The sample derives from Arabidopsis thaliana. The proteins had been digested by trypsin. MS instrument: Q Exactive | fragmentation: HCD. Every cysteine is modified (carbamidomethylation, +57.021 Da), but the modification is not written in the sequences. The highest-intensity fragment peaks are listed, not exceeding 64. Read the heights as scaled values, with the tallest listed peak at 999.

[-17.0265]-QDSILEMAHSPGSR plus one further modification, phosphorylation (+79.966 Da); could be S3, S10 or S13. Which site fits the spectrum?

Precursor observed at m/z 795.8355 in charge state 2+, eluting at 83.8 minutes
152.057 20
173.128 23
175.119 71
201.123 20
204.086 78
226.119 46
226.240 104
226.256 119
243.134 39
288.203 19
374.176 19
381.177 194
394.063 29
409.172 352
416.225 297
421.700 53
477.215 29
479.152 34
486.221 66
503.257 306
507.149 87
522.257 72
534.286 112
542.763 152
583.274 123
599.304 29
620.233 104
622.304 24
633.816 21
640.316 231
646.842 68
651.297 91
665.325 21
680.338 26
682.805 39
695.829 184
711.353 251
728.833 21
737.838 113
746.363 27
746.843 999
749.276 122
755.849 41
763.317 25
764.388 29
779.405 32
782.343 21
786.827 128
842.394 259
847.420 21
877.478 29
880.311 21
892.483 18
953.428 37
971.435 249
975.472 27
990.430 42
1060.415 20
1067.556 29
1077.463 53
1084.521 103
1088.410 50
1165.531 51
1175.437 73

Modified at S3: [-17.0265]-QDS[+79.9663]ILEMAHSPGSR. The evidence from y5 at 503.257, y7 at 711.353 and y8 at 842.394 fits S3 and not S10. The site that agrees with y4 at 416.225, y5 at 503.257 and y8 at 842.394 is S3 and not S13.

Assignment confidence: 99%
Ions assigned: 175.119 y1 +R; 416.225 y4 +PGS; 503.257 y5 +S; 640.316 y6 +H; 711.353 y7 +A; 842.394 y8 +M; 421.700 y8^2; 971.435 y9 +E; 486.221 y9^2; 1084.521 y10 +L; 542.763 y10^2; 599.304 y11^2 +I; 682.805 y12^2 +S[+79.9663]; 394.063 b3 +[-17.0265]-QDS[+79.9663]; 507.149 b4 +I; 620.233 b5 +L; 749.276 b6 +E; 880.311 b7 +M; 1088.410 b9 +AH; 1175.437 b10 +S; 622.304 y6-H2O; 953.428 y9-H2O; 477.215 y9-H2O^2; 633.816 y12-H3PO4^2; 409.172 b4-H3PO4; 522.257 b5-H3PO4; 651.297 b6-H3PO4; 782.343 b7-H3PO4; 990.430 b9-H3PO4; 1077.463 b10-H3PO4; 479.152 a4; 1060.415 a9; 746.843 p-H3PO4^2; 786.827 p-H2O^2; 243.134 internal LE; 374.176 internal LEM